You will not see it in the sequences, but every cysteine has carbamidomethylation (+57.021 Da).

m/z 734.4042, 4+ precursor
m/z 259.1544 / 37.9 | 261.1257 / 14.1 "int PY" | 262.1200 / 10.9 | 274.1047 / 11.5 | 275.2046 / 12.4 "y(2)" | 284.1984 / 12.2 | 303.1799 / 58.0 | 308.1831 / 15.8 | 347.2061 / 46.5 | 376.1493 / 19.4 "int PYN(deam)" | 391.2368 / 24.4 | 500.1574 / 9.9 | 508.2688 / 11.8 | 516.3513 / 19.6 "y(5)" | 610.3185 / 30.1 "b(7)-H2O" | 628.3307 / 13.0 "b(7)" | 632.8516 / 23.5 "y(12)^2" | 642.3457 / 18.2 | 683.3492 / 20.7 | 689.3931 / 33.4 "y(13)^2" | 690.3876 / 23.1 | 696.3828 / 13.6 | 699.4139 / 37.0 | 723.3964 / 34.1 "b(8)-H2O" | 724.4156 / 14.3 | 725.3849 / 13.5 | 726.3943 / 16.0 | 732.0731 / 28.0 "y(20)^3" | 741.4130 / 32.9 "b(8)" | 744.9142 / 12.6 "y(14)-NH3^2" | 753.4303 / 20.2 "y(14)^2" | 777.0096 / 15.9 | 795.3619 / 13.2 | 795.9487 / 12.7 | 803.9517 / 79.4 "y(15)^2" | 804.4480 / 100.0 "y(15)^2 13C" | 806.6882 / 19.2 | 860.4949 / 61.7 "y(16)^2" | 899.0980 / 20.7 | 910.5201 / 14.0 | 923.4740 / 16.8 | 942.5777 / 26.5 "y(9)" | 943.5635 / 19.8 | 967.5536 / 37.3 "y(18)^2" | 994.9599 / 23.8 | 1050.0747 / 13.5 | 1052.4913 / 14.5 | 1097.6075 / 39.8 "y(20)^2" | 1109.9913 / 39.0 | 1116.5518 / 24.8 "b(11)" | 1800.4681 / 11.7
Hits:
1) LGADVATLPYN(deam)VITQLANHPLTDAGIKK - 85%
2) none of these - 15%
Error: +0.5 ppm | Share of listed intensity explained: 51% | Bond coverage: 12 of 27 | Protein's organism: Myxococcus xanthus | Order not fixed by the main ion series: L1-T7, P9-Y10, A17-H19, P20-D23, A24-I26

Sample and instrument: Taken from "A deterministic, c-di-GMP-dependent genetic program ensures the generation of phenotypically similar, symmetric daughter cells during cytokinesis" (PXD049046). The sample originates from Myxococcus xanthus. Sample details: material: cells; treatment: biotin 100 µM and cephalexin 35 µg/ml; time: 4 h; medium: 1% CTT liquid medium; extract: streptavidin enrichment of biotinylated proteins, on-bead tryptic digest. Proteins were proteolysed with trypsin. Data were collected with HCD fragmentation on Orbitrap Exploris 480.